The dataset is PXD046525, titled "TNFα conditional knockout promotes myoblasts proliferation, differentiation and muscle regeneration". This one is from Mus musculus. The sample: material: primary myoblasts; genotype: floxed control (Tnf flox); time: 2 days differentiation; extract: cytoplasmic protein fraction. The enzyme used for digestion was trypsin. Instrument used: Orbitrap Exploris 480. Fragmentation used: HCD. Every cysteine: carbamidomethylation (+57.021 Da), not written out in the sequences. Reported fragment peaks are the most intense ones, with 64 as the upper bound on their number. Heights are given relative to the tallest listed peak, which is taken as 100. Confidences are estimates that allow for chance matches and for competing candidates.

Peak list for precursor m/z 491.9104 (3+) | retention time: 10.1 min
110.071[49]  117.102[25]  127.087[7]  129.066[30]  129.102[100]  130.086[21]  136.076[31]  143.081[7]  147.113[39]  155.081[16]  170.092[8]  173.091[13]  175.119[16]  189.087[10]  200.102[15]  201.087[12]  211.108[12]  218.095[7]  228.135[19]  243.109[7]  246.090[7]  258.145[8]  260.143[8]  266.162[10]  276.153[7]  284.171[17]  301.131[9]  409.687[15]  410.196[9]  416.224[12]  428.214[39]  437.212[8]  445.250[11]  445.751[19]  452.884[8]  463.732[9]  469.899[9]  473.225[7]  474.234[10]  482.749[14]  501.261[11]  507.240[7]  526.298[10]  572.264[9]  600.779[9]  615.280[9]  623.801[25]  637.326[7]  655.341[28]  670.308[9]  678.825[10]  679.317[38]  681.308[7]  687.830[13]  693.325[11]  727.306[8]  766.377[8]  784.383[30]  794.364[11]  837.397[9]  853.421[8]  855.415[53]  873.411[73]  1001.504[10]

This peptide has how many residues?
Residue count: 12.

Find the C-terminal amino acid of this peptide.
K (lysine).

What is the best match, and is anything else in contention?
VQNMKPEEYAHK
Est. probability: 99%

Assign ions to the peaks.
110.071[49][H immonium]  117.102[25][unassigned]  127.087[7][unassigned]  129.066[30][unassigned]  129.102[100][y1-H2O]  130.086[21][y1-NH3]  136.076[31][Y immonium]  143.081[7][unassigned]  147.113[39][y1]  155.081[16][unassigned]  170.092[8][unassigned]  173.091[13][unassigned]  175.119[16][unassigned]  189.087[10][unassigned]  200.102[15][unassigned]  201.087[12][unassigned]  211.108[12][b2-NH3]  218.095[7][internal NM-CO]  228.135[19][b2]  243.109[7][internal QN]  246.090[7][internal NM]  258.145[8][unassigned]  260.143[8][internal MK]  266.162[10][y2-H2O]  276.153[7][unassigned]  284.171[17][y2]  301.131[9][unassigned]  409.687[15][unassigned]  410.196[9][unassigned]  416.224[12][unassigned]  428.214[39][unassigned]  437.212[8][y7(2+)]  445.250[11][unassigned]  445.751[19][unassigned]  452.884[8][unassigned]  463.732[9][unassigned]  469.899[9][unassigned]  473.225[7][b4]  474.234[10][unassigned]  482.749[14][unassigned]  501.261[11][y8(2+)]  507.240[7][unassigned]  526.298[10][unassigned]  572.264[9][unassigned]  600.779[9][unassigned]  615.280[9][y10-NH3(2+)]  623.801[25][y10(2+)]  637.326[7][unassigned]  655.341[28][unassigned]  670.308[9][unassigned]  678.825[10][y11-H2O(2+)]  679.317[38][y11-NH3(2+)]  681.308[7][unassigned]  687.830[13][y11(2+)]  693.325[11][unassigned]  727.306[8][internal PEEYAH]  766.377[8][unassigned]  784.383[30][unassigned]  794.364[11][unassigned]  837.397[9][unassigned]  853.421[8][unassigned]  855.415[53][y7-H2O]  873.411[73][y7]  1001.504[10][y8]

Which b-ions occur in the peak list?
b2 and b4.

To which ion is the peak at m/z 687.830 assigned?
m/z 687.830: y11(2+), the last 11 residues (QNMKPEEYAHK), charge 2+.

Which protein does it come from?
Interferon-induced helicase C domain-containing protein 1 (Ifih1, Q8R5F7), residues 861 to 872.